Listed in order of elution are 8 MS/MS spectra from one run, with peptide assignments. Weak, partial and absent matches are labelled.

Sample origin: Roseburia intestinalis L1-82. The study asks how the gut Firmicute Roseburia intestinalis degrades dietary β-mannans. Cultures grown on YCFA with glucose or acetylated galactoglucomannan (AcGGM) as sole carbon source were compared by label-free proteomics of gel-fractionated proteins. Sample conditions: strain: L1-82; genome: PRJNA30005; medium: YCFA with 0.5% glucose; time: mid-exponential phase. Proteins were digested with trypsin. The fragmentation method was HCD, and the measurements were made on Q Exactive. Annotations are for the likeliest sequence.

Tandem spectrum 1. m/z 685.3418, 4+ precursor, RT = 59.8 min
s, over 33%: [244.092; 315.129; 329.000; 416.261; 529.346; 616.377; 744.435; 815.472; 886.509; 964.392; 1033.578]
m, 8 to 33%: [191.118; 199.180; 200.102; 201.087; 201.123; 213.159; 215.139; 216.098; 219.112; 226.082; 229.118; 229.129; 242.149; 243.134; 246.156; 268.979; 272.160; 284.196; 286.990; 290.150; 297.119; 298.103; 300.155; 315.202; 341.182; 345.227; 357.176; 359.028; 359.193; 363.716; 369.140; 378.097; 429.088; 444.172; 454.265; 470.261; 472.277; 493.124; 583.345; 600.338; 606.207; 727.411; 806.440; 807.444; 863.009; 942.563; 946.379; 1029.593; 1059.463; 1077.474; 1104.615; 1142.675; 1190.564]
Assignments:
246.156,y2 +AR
345.227,y3 +V
416.261,y4 +A
529.346,y5 +I
616.377,y6 +S
744.435,y7 +Q
815.472,y8 +A
886.509,y9 +A
1033.578,y10 +F
1104.615,y11 +A
272.160,b3 +TGL
359.193,b4 +S
472.277,b5 +I
964.392,b9
1077.474,b10 +L
1190.564,b11 +I
229.129,y2-NH3
727.411,y7-NH3
363.716,y7-H2O++
341.182,b4-H2O
454.265,b5-H2O
946.379,b9-H2O
1059.463,b10-H2O
191.118,internal AF-CO
200.102,internal AQ
201.087,internal EA
201.123,internal LS
215.139,internal IE-CO
216.098,internal QS
219.112,internal AF
226.082,internal NE-H2O
229.118,internal ID
242.149,internal AVA
243.134,internal IE
244.092,internal NE
284.196,internal IAV
290.150,internal AFA
297.119,internal EAN-H2O
315.129,internal EAN
378.097,internal DDM[Oxidation]
444.172,internal EANE
493.124,internal DDM[Oxidation]D
Best match: TGLSIDDM[Oxidation]DLIEANEAFAAQSIAVAR as its M+1 isotope
Probability correct: 95%

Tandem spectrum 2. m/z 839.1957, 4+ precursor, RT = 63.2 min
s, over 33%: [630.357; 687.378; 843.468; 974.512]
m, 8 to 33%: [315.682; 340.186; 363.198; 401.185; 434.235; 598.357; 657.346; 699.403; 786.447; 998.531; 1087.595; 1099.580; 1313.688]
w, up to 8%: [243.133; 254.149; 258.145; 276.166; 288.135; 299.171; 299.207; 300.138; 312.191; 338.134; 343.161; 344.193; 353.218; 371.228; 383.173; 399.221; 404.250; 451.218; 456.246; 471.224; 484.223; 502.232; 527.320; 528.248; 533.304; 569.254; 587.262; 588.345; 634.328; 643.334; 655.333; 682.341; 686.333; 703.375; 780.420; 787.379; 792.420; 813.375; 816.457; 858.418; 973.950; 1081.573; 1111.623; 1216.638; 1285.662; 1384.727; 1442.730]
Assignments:
276.166,y2 +TR
363.198,y3 +S
434.235,y4 +A
533.304,y5 +V
630.357,y6 +P
315.682,y6++
687.378,y7 +G
344.193,y7++
786.447,y8 +V
843.468,y9 +G
974.512,y10 +M
1087.595,y11 +I
1216.638,y12 +E
1313.688,y13 +P
657.346,y13++
1442.730,y14 +E
598.357,b6
699.403,b7 +T
998.531,b10 +PMA
1099.580,b11 +T
1285.662,b12 +W
643.334,b12++
1384.727,b13 +V
792.420,b16++ +AGA
1081.573,b11-H2O
634.328,b12-H2O++
243.133,internal EL
254.149,internal VGP
258.145,internal KE
288.135,internal TW
299.171,internal VAGA
300.138,internal PMA
340.186,internal PEI
343.161,internal GGVE
353.218,internal VGPV
371.228,internal KEL
399.221,internal ELGV
401.185,internal TPMA
456.246,internal PVAST
471.224,internal PEIM
528.248,internal PEIMG
587.262,internal PMATW
686.333,internal PMATWV
Best match: AKELGVTPMATWVAGALGGVEPEIMGVGPVASTR as its M+2 isotope
Probability correct: 99%

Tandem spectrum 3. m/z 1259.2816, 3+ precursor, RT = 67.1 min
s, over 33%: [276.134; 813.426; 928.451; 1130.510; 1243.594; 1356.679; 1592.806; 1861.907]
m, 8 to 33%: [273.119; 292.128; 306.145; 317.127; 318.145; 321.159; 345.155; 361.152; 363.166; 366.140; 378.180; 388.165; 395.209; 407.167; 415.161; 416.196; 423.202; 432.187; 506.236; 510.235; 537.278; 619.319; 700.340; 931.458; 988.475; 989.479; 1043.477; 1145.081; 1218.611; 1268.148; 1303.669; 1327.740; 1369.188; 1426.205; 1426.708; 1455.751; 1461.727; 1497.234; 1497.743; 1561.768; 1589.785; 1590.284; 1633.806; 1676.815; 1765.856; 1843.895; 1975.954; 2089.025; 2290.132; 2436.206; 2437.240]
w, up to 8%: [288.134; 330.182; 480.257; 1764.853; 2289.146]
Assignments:
480.257,y4
537.278,y5 +G
700.340,y6 +Y
813.426,y7 +I
928.451,y8 +D
1043.477,y9 +D
1130.510,y10 +S
1243.594,y11 +L
1356.679,y12 +I
1455.751,y13 +V
1592.806,y14 +H
1764.853,y16 +GD
1861.907,y17 +P
931.458,y17++
1975.954,y18 +N
988.475,y18++
2089.025,y19 +L
2289.146,y21 +SL
1145.081,y21++
2436.206,y22 +F
1218.611,y22++
1268.148,y23++ +V
1303.669,y24++ +A
1369.188,y25++ +M
1426.205,y26++ +N
1461.727,y27++ +A
1497.234,y28++ +A
1589.785,y30++ +GQ
276.134,b3 +GFA
423.202,b4 +F
510.235,b5 +S
1676.815,b33++
1843.895,y17-H2O
395.209,a4
273.119,internal SGQ
288.134,internal AFS-H2O
306.145,internal AFS
317.127,internal ANM
363.166,internal GGTF
388.165,internal AANM
407.167,internal PGDH
416.196,internal NMAV
506.236,internal PGDHV
619.319,internal PGDHVI
1426.708,y26++ isotope
1497.743,y28++ isotope
1590.284,y30++ isotope
1765.856,y16 isotope
2290.132,y21 isotope
Best match: GFAFSSGQAANMAVFSLLNPGDHVILSDDIYGGTFR as its M+1 isotope
Probability correct: 90%

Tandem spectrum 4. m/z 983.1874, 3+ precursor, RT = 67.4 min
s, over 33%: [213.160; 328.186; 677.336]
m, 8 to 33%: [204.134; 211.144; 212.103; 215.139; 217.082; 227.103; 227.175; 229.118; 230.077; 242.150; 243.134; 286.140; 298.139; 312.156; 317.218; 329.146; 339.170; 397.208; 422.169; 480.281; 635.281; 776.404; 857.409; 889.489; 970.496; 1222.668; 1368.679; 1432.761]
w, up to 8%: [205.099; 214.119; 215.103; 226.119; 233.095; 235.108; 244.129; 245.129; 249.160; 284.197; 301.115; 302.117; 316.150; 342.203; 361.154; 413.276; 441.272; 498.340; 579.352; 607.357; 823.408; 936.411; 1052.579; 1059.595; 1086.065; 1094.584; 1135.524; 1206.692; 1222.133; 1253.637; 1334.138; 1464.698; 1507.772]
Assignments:
204.134,y2 +GK
317.218,y3 +I
480.281,y4 +Y
579.352,y5 +V
1052.579,y10
1253.637,y23++
213.160,b2 +IV
328.186,b3 +D
441.272,b4 +L
413.276,a4
284.197,internal GIL
298.139,internal DLS-H2O
316.150,internal DLS
361.154,internal TMQ
Best match: IVDLSTMQQIDTIEHGILAAM[Oxidation]AVYIGK as its M+1 isotope
Probability correct: 75%
Close rivals: IVDLSTM[Oxidation]QQIDTIEHGILAAMAVYIGK as its M+1 isotope (confidence 15%)
The doubt is over which residue is modified.

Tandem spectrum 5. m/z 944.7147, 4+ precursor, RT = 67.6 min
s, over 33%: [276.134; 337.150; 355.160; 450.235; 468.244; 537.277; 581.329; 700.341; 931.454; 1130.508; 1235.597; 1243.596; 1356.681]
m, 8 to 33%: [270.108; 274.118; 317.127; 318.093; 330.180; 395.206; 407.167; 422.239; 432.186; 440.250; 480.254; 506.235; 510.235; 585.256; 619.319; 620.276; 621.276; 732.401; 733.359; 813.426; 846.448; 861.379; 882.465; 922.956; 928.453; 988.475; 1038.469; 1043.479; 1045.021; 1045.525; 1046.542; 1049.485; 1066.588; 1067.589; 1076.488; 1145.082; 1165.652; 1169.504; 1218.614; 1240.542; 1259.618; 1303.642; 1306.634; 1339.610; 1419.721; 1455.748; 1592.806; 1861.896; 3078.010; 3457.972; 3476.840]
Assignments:
480.254,y4
537.277,y5 +G
700.341,y6 +Y
813.426,y7 +I
928.453,y8 +D
1043.479,y9 +D
1130.508,y10 +S
1243.596,y11 +L
1356.681,y12 +I
1455.748,y13 +V
1592.806,y14 +H
1861.896,y17 +PGD
931.454,y17++
988.475,y18++ +N
1045.021,y19++ +L
1145.082,y21++ +SL
1218.614,y22++ +F
276.134,b3 +GFA
510.235,b5 +FS
1038.469,b11
1169.504,b12 +M
1240.542,b13 +A
1339.610,b14 +V
270.108,internal PGD
317.127,internal ANM
318.093,internal SDD
407.167,internal PGDH
506.235,internal PGDHV
619.319,internal PGDHVI
1045.525,y19++ isotope
Best match: GFAFSSGQAANMAVFSLLNPGDHVILSDDIYGGTFR as its M+1 isotope
Probability correct: 99%

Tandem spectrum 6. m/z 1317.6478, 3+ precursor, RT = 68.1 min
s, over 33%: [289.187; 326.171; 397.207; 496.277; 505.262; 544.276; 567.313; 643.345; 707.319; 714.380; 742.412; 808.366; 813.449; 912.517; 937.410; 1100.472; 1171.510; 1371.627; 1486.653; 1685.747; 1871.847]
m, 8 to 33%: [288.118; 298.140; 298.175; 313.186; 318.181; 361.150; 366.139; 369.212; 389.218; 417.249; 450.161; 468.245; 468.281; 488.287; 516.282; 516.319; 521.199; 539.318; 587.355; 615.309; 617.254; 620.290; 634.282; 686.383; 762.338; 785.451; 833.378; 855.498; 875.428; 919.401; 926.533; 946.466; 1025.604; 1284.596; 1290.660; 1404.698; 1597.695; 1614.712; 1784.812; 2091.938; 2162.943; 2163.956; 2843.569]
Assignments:
289.187,y3 +AAK
505.262,y5 +SE
620.290,y6 +D
707.319,y7 +S
808.366,y8 +T
937.410,y9 +E
1100.472,y10 +Y
1171.510,y11 +A
1284.596,y12 +L
1371.627,y13 +S
1486.653,y14 +D
1614.712,y15 +Q
1685.747,y16 +A
1784.812,y17 +V
1871.847,y18 +S
2091.938,y20 +GY
397.207,b4
496.277,b5 +V
567.313,b6 +A
714.380,b7 +F
813.449,b8 +V
912.517,b9 +V
1025.604,b10 +L
919.401,y9-H2O
634.282,y12-NH3++
1597.695,y15-NH3
369.212,a4
468.281,a5
539.318,a6
686.383,a7
785.451,a8
288.118,internal SEA
298.140,internal APE
313.186,internal ALQ
318.181,internal VAF
326.171,internal PEV
417.249,internal VAFV
450.161,internal N[Deamidated]GNY
544.276,internal PEVAF
643.345,internal PEVAFV
Best match: VAPEVAFVVLN[Deamidated]GNYALQAGYSVAQDSLAYETSDSEAAK as its M+2 isotope
Probability correct: 50%
Close rivals: VAPEVAFVVLNGNYALQAGYSVAQDSLAYETSDSEAAK as its M+3 isotope (confidence 25%); VAPEVAFVVLNGN[Deamidated]YALQAGYSVAQDSLAYETSDSEAAK as its M+2 isotope (confidence 10%)
Either deamidation, or the instrument picked a heavier isotope.

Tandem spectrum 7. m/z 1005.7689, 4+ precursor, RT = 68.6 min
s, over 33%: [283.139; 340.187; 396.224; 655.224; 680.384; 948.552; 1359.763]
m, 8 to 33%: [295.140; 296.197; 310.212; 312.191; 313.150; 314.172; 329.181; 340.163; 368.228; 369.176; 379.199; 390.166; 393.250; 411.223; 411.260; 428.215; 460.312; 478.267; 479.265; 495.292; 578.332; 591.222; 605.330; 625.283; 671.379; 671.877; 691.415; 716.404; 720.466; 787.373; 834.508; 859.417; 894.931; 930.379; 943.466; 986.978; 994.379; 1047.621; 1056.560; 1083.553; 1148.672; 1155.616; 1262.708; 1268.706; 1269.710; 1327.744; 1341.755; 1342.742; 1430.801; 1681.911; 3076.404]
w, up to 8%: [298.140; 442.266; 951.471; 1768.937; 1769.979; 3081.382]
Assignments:
460.312,y4
720.466,y6 +FI
834.508,y7 +N
948.552,y8 +N
1047.621,y9 +V
1148.672,y10 +T
1262.708,y11 +N
1359.763,y12 +P
680.384,y12++
1430.801,y13 +A
1769.979,y16 +PEI
283.139,b3 +ANP
396.224,b4 +I
495.292,b5 +V
1341.755,y12-H2O
1342.742,y12-NH3
671.379,y12-H2O++
671.877,y12-NH3++
379.199,b4-NH3
478.267,b5-NH3
578.332,b6-H2O
691.415,b7-H2O
368.228,a4
295.140,internal PNT-H2O
310.212,internal PIV
313.150,internal PNT
314.172,internal AEL
329.181,internal KAE
340.187,internal PEI
390.166,internal IEM[Oxidation]
411.223,internal PEIA
411.260,internal PIVT
442.266,internal KAEL
Best match: ANPIVTIEM[Oxidation]EN[Deamidated]GDIMKAELYPEIAPNTVNNFISLIK as its M+1 isotope
Probability correct: 45%
Close rivals: ANPIVTIEM[Oxidation]ENGDIMKAELYPEIAPNTVNNFISLIK as its M+2 isotope (confidence 25%); ANPIVTIEMENGDIM[Oxidation]KAELYPEIAPNTVNNFISLIK as its M+2 isotope (confidence 20%)

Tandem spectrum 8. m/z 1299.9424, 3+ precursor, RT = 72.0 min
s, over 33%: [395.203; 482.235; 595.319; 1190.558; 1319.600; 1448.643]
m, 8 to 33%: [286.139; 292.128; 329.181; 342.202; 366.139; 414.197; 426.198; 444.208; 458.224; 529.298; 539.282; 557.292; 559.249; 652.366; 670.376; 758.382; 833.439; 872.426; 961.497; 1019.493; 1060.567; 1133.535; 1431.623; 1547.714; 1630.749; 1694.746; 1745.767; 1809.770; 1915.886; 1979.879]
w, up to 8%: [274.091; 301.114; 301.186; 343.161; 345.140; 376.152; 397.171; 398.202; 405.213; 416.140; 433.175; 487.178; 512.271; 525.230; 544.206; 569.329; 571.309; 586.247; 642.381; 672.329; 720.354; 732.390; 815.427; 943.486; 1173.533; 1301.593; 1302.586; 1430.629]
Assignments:
395.203,y3 +YGR
482.235,y4 +S
595.319,y5 +L
758.382,y6 +Y
872.426,y7 +N
1019.493,y8 +F
1133.535,y9 +N
1190.558,y10 +G
1319.600,y11 +E
1448.643,y12 +E
1547.714,y13 +V
1694.746,y14 +M[Oxidation]
1809.770,y15 +D
1979.879,y17 +GL
329.181,b4
444.208,b5 +D
557.292,b6 +I
670.376,b7 +L
833.439,b8 +Y
961.497,b9 +Q
1060.567,b10 +V
1173.533,y10-NH3
1301.593,y11-H2O
1430.629,y12-H2O
1431.623,y12-NH3
1630.749,y14-CH4SO
1745.767,y15-CH4SO
1915.886,y17-CH4SO
426.198,b5-H2O
539.282,b6-H2O
652.366,b7-H2O
815.427,b8-H2O
943.486,b9-H2O
301.186,a4
529.298,a6
642.381,a7
286.139,internal AVD
292.128,internal YQ
301.114,internal GDQ
342.202,internal DIL
343.161,internal GAVD
376.152,internal LDM[Oxidation]
405.213,internal LYQ
414.197,internal QVAD
416.140,internal DGDQ
433.175,internal GLDM[Oxidation]
1302.586,y11-H2O isotope
Best match: TGAVDILYQVADGDQIEQGLDM[Oxidation]VEEGNFNYLSYGR as its M+2 isotope
Probability correct: 95%